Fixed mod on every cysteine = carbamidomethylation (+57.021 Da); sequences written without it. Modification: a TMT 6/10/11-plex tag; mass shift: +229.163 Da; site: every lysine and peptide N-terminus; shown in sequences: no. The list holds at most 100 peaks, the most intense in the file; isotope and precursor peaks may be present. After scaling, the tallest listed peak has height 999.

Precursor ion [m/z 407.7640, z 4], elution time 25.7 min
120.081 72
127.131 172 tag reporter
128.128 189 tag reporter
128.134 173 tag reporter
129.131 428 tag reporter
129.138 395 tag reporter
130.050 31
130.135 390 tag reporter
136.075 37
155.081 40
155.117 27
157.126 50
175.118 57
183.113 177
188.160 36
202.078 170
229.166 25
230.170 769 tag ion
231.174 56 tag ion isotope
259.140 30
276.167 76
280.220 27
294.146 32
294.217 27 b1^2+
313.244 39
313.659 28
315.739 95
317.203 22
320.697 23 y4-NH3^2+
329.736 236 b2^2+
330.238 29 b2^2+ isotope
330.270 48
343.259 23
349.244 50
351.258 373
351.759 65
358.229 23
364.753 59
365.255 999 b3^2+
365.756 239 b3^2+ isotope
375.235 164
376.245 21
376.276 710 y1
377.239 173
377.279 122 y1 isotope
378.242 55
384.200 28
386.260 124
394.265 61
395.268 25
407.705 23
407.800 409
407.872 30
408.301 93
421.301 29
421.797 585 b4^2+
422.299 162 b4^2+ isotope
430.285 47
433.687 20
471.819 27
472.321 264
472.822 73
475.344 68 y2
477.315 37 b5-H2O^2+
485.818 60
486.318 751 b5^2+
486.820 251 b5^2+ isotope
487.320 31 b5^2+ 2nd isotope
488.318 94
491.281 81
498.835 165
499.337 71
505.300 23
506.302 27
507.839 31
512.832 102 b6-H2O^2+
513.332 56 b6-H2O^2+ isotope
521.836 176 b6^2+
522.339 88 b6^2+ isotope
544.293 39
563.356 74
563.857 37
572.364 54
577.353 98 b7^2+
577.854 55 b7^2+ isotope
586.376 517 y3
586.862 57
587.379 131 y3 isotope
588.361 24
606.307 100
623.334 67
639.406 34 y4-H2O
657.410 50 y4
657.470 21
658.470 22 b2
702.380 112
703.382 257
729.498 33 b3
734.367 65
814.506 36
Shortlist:
- KAALEAE(-h2o)VK, 90%
Elemental formula: C66[13C]12H133N14[15N]3O19; Calculated mass: 1627.0277 Da

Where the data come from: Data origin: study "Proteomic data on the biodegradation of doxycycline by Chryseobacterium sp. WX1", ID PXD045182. Sample organism: Chryseobacterium sp. P567. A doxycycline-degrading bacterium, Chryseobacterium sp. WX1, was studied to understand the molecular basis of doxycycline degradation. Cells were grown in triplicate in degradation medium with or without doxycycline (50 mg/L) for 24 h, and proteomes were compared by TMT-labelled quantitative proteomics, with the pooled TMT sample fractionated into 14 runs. Sample conditions: strain: WX1; material: cells; time: 24 h; medium: doxycycline degradation medium. Digestion was done with trypsin. Fragmentation: HCD; instrument: Orbitrap Exploris 480.